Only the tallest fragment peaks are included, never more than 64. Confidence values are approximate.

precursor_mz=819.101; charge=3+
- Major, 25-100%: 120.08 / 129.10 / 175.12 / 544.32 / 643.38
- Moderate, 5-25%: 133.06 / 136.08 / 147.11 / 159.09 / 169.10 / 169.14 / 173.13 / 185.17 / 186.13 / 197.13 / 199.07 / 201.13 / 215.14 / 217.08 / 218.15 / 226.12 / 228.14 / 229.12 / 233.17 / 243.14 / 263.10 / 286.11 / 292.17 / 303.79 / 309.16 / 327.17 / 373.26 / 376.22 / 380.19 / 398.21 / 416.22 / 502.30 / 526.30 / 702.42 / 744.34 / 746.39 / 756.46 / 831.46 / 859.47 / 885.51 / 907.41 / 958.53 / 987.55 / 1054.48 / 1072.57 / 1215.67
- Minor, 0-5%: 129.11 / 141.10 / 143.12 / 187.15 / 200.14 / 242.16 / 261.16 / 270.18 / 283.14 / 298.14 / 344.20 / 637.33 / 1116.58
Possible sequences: unidentified

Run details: The origin of the sample is Borreliella burgdorferi. Sample conditions: strain: B31; time: stationary phase; method: Q Exactive.